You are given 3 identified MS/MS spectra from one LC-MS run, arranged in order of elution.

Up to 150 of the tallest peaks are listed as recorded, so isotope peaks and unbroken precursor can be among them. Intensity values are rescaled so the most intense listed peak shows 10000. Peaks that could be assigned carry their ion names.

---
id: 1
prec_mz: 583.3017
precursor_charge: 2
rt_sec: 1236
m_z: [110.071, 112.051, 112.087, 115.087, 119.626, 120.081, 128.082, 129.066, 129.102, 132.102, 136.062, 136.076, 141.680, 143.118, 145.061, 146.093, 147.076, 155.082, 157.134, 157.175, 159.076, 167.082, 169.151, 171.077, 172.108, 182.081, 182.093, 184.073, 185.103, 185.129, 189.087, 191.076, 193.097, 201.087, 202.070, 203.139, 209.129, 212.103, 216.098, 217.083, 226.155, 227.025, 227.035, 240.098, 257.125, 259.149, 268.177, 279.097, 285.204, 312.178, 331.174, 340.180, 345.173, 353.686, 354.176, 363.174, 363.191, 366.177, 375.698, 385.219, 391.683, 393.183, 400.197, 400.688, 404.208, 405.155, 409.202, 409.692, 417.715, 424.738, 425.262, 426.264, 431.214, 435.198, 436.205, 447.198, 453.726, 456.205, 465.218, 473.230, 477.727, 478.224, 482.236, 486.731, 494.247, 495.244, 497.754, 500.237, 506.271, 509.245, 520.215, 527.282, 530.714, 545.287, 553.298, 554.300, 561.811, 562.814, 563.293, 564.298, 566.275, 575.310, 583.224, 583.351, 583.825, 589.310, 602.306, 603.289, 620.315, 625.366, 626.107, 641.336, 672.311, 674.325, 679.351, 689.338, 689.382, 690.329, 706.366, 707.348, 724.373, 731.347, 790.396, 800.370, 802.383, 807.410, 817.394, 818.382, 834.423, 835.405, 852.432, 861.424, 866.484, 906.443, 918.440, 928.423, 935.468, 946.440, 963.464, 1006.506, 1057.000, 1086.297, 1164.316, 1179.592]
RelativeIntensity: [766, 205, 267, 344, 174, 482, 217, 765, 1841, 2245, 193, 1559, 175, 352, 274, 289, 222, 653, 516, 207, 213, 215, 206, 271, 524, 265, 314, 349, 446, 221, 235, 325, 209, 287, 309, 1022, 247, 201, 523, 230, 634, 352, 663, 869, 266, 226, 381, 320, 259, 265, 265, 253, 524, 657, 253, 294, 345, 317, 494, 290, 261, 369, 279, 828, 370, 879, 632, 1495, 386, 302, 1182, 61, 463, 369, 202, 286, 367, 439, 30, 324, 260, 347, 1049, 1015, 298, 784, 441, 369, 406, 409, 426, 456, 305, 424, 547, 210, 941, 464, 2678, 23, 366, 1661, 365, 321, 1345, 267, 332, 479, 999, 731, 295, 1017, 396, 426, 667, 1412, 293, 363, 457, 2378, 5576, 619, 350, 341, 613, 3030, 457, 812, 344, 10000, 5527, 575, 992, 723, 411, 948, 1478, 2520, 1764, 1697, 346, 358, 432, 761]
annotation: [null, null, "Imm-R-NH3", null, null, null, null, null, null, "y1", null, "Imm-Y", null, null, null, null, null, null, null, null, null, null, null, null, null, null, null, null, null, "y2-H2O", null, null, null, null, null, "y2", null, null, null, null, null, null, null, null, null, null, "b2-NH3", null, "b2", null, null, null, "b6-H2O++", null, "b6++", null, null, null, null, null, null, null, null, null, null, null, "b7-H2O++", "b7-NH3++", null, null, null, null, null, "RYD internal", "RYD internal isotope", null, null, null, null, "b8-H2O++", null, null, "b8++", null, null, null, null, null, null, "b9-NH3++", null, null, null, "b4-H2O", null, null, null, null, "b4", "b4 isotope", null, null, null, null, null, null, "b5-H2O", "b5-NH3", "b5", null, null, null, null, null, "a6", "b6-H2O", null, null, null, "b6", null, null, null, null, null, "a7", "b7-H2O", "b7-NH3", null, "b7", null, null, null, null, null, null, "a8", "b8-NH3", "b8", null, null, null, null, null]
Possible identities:
  KRYDGSQQAL (confidence 0.99)

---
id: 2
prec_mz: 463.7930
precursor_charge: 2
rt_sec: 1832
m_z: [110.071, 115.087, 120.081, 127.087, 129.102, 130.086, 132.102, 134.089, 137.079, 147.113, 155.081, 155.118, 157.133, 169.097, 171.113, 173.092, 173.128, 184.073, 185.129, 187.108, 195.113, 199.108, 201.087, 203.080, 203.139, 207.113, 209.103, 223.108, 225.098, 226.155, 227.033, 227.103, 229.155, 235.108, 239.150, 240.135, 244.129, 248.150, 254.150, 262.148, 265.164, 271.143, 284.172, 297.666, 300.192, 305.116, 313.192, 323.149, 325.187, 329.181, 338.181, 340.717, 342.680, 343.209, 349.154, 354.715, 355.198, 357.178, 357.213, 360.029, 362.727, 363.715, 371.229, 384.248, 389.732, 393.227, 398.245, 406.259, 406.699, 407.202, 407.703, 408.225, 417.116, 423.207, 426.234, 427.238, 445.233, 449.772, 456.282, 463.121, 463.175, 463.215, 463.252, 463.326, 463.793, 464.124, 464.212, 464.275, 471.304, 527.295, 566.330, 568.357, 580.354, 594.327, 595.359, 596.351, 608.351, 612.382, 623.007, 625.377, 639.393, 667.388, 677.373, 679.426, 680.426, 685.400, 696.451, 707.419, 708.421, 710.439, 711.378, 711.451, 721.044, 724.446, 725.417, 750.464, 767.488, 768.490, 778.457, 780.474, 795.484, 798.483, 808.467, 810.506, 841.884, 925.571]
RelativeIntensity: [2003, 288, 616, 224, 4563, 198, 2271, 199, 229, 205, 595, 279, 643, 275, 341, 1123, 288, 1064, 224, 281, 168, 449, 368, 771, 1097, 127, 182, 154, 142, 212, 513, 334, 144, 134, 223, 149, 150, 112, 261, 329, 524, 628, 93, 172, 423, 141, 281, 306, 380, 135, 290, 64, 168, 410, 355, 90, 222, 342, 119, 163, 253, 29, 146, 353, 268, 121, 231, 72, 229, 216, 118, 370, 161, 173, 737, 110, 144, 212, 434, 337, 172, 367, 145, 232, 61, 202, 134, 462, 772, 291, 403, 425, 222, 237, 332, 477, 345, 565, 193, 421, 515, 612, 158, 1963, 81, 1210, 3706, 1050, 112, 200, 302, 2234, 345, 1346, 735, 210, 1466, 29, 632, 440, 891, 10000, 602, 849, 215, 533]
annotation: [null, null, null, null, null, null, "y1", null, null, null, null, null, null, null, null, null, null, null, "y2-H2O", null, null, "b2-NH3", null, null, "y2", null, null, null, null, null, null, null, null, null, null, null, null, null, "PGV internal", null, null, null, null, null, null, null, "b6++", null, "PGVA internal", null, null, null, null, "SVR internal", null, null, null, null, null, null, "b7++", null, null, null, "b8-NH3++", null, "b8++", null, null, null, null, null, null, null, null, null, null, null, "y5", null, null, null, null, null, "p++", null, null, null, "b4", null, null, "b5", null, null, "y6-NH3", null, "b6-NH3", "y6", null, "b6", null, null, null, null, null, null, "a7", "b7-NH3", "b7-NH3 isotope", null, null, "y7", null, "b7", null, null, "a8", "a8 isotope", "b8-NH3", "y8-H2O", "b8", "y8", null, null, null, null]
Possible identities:
  KSVRPGVAI (confidence 0.99)

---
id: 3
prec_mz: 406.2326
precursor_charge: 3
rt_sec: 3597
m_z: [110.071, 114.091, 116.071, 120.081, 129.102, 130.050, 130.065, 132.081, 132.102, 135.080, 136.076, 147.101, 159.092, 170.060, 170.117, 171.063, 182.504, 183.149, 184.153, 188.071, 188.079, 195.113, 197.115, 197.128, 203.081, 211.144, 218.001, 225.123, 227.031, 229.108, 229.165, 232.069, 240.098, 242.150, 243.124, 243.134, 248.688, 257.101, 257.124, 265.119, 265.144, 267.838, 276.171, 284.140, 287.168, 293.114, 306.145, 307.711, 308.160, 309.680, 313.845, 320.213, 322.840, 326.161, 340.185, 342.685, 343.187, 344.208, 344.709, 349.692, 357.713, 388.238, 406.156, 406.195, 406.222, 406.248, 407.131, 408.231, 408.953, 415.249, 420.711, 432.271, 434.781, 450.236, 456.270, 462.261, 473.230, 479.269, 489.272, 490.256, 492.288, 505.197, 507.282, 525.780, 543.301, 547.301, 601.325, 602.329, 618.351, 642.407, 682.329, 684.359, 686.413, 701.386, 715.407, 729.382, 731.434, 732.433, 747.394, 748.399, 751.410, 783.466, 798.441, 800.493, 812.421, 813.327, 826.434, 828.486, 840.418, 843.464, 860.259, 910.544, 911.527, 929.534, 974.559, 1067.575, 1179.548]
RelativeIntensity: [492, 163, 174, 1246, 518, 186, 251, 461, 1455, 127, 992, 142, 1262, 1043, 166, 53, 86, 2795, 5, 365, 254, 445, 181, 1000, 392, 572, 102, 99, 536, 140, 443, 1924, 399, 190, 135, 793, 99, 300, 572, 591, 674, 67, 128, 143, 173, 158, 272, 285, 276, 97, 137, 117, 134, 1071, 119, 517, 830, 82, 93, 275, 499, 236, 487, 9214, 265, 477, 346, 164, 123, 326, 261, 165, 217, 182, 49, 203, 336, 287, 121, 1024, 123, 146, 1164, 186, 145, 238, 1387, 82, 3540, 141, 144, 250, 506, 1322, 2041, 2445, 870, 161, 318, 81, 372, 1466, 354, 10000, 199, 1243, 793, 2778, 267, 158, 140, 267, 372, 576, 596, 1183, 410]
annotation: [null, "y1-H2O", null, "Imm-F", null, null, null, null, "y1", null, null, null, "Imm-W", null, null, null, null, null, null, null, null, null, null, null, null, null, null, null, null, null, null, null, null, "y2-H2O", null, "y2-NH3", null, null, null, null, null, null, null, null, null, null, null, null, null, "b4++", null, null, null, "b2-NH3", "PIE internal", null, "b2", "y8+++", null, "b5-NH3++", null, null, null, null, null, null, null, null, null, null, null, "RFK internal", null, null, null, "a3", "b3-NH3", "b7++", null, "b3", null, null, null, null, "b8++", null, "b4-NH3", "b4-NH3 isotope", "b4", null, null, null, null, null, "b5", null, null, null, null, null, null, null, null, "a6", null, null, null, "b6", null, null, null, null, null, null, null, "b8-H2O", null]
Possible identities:
  WRFKPIEQL (confidence 0.99)

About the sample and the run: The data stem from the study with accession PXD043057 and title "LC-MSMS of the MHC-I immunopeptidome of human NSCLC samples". Species of origin: Homo sapiens. The sample: material: lung tumor tissue; clinical group: non-small cell lung carcinoma; extract: MHC class I immunoprecipitation (W6/32), eluted peptides. No protease was used to prepare these peptides. The instrument used was orbitrap.